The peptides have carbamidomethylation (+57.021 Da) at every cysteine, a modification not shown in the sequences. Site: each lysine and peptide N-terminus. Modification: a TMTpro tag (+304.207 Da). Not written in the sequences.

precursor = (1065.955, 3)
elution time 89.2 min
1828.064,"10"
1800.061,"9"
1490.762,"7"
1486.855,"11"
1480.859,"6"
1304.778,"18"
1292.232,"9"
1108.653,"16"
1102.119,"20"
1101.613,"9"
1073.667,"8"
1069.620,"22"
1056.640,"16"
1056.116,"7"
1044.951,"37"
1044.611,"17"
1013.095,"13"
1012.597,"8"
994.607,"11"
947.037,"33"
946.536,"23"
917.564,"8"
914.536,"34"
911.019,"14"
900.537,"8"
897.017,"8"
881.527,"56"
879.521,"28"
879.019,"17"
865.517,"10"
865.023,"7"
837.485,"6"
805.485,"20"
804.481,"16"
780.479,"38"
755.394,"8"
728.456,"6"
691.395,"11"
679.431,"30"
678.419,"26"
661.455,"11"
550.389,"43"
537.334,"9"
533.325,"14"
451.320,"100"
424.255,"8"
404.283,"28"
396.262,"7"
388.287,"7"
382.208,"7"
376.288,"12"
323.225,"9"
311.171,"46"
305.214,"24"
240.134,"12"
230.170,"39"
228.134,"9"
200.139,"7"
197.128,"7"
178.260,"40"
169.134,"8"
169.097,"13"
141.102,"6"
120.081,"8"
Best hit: VETGILRPGM[+15.9949]VVTFAPVNITTEVK 99%
Molecular formula: C132[13C]14H245N31[15N]4O41S; Calculated monoisotopic mass: 3194.8234 Da; Share of listed intensity explained: 66%; Cleavages seen: 16 of 23; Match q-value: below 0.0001; Precursor neutral mass: 3194.843 Da
Peak assignments: 120.081: Imm-F; 141.102: internal AP-CO; 169.097: internal AP; 169.134: internal PV-CO; 197.128: internal PV; 200.139: internal NI-CO; 228.134: internal NI; 305.214: tag ion; 311.171: internal PVN; 376.288: a1; 382.208: internal APVN; 404.283: b1; 424.255: internal PVNI; 451.320: y1; 533.325: b2; 537.334: b7 2+; 550.389: y2; 679.431: y3; 691.395: b4; 780.479: y4; 804.481: b5; 837.485: b13 2+; 881.527: y5; 911.019: b14 2+; 917.564: b6; 946.536: b15 2+; 947.037: b15 2+ 13C; 994.607: y6; 1044.611: p-CH4SO 3+; 1044.951: p-CH4SO 3+ 13C; 1056.640: b7-NH3; 1073.667: b7; 1101.613: b18 2+; 1102.119: b18 2+ 13C; 1108.653: y7; 1304.778: y9; 1828.064: b15-CH4SO

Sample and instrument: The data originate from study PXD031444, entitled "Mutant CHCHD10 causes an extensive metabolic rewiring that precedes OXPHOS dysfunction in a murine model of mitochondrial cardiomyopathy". The sample was prepared from Mus musculus. The study asks how mutant CHCHD10 drives metabolic rewiring and the mitochondrial integrated stress response in the heart before bioenergetic failure. Heart tissue from CHCHD10 knock-in mutant mice and wild-type controls was profiled by proteomics. Sample details: material: heart. The protease used was trypsin. Recorded with HCD fragmentation (instrument: Orbitrap Fusion Lumos).